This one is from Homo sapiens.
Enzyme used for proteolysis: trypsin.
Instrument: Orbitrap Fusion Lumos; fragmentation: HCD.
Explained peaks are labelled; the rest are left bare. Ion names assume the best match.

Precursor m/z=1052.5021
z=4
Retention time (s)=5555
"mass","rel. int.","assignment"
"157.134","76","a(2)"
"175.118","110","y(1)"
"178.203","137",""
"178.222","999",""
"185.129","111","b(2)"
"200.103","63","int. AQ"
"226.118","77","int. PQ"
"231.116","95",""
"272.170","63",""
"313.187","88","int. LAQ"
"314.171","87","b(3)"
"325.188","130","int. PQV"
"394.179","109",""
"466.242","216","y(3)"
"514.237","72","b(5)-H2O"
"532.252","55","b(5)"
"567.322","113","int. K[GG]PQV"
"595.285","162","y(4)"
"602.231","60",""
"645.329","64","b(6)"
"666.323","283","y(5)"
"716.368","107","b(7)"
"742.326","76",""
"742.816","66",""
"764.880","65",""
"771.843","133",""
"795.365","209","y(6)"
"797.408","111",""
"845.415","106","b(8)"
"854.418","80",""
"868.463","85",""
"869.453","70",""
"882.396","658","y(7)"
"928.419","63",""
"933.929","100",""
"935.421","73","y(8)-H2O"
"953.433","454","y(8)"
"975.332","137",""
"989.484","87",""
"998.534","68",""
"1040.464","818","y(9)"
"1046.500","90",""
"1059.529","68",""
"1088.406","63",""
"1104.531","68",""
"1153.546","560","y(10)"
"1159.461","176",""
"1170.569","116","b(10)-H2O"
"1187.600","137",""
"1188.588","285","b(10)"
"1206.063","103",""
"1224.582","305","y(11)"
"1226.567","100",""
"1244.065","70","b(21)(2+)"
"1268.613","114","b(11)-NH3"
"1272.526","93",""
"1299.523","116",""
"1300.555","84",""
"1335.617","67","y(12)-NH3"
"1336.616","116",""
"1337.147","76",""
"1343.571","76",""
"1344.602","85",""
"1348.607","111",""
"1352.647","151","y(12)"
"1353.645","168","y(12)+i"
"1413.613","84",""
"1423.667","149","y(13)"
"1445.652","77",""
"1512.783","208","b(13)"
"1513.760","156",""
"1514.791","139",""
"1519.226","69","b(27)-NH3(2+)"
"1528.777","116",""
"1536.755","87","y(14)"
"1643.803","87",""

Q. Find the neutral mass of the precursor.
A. 4205.979 Da, which is the difference m/z − 1.00728 multiplied by 4.

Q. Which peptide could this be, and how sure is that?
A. ALEMSLAETK[GG]PQVPSC[Carbamidomethyl]QEEEDLALAQALSASEAEYQR - 99%

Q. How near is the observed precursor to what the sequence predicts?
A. The m/z calculates to 1052.5006, so the error is +1.4 ppm.

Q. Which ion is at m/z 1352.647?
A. The m/z 1352.647 peak is y(12), meaning the last 12 residues (QALSASEAEYQR), charge 1+.

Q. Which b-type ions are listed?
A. b2, b3, b5, b6, b7, b8, b10, b13 and b21.

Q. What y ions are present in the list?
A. y1, y3, y4, y5, y6, y7, y8, y9, y10, y11, y12, y13 and y14.